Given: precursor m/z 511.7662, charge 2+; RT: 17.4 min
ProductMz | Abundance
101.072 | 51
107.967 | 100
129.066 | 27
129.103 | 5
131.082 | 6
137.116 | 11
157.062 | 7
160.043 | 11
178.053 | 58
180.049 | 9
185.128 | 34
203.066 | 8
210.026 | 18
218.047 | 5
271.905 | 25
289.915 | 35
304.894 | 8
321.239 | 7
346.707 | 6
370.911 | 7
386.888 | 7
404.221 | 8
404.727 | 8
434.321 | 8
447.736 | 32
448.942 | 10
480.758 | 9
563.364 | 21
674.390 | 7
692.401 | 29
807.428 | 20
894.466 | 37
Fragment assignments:
185.13 → y1 +R[+10.0083]
321.24 → y2 +K[+8.0142]
434.32 → y3 +I
563.36 → y4 +E
692.40 → y5 +E
346.71 → y5++
807.43 → y6 +D
404.22 → y6++
894.47 → y7 +S
447.74 → y7++
129.07 → b2 +GA
674.39 → y5-H2O
101.07 → a2
203.07 → int. SD
Ranked matches:
- GASDEEIK[+8.0142]R[+10.0083] (near certain, 99%)
Mods: a heavy SILAC label on K8 and a heavy SILAC label on R9
Chemical formula: C28[13C]12H69N7[15N]6O17
Share of listed intensity explained: 46%
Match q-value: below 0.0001
Protein match: DnaJ homolog subfamily B member 1 (DNAJB1, P25685)
Location: 14-22
Neutral mass: 1021.518 Da
Stretches of unproven order: G1-A2

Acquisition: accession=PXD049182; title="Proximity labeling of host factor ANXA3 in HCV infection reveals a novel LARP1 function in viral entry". The sample: organism: Homo sapiens; hepatitis C virus; strain: Huh7.5; material: cell lysate streptavidin pull-down; extract: biotinylated proteins, streptavidin enrichment, in-gel trypsin digest. The digest was prepared with trypsin. Measured on Q Exactive (HCD).